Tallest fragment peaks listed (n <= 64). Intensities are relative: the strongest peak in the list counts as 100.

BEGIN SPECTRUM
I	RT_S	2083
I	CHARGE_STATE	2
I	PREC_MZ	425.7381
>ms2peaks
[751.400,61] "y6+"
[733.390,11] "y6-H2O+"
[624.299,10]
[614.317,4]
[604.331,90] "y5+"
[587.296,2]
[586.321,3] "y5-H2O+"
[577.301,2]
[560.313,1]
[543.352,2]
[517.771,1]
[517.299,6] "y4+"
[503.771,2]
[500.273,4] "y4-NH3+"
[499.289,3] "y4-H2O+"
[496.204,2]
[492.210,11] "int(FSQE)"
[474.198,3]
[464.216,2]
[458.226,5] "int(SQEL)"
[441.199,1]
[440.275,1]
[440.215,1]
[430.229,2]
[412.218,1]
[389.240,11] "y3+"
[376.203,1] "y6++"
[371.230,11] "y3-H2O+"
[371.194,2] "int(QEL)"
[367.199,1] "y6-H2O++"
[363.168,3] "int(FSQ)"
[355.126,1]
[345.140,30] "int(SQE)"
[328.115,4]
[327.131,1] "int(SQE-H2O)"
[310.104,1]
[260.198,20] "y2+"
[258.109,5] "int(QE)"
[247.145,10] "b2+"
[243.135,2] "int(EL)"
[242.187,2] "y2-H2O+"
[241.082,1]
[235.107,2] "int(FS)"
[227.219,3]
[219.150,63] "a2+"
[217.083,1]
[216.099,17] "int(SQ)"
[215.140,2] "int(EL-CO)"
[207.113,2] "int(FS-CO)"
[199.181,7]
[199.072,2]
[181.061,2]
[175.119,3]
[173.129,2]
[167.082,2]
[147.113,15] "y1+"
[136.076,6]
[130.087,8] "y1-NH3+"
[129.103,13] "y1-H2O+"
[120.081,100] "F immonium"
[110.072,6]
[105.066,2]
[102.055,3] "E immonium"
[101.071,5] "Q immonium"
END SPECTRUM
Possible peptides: {"VFSQELK": "99%"}
PTMs: none
Calculated mass: 849.4596 Da
Error: +2.4 ppm
Share of listed intensity explained: 87%
Cleavages seen: 6 of 6
Measured neutral mass: 849.462 Da
Stretches of unproven order: none

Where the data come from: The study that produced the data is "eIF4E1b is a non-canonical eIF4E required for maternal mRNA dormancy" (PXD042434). This sample is of Danio rerio origin. The proteins underwent trypsin digestion. Peptides were fragmented with HCD.